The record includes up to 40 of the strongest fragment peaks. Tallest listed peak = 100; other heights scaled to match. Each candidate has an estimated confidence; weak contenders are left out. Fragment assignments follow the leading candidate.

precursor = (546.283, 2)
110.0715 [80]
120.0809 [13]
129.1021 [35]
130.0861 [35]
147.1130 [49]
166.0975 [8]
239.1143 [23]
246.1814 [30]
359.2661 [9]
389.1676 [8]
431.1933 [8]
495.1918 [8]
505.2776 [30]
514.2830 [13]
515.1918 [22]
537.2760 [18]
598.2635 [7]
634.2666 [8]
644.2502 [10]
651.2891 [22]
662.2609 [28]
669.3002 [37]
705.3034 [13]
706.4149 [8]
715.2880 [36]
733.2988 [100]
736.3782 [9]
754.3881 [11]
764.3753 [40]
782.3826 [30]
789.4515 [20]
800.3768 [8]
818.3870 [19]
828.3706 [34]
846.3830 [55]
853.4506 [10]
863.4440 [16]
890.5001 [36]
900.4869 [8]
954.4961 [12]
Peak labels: {"147.11": "y1", "246.18": "y2", "359.27": "y3", "706.41": "y6", "853.45": "y7", "954.50": "y8", "239.11": "b2", "515.19": "b4", "662.26": "b5", "733.30": "b6", "846.38": "b7", "129.10": "y1-H2O", "130.09": "y1-NH3", "789.45": "y7-CH4SO", "890.50": "y8-CH4SO", "598.26": "b5-CH4SO", "644.25": "b5-H2O", "669.30": "b6-CH4SO", "715.29": "b6-H2O", "782.38": "b7-CH4SO", "828.37": "b7-H2O", "634.27": "a5", "705.30": "a6", "818.39": "a7", "514.28": "prec-CH4SO++", "537.28": "prec-H2O++", "495.19": "int. M(+15.99)EFA", "110.07": "H immonium", "120.08": "F immonium"}
Peptide: HTM(+15.99)EFALVK (confidence 99%)
Mods: oxidation on M3
Elemental formula: C49H78N12O14S
Intensity explained: 83%
Bonds covered: 8 of 8
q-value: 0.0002
Source protein: Necdin (NDN, Q99608)
Residues: 161-169
Species: Homo sapiens

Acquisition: This one is from Homo sapiens. Keep in mind that nobody digested this sample with a protease before measuring it. What were the spectra measured on? Orbitrap Fusion.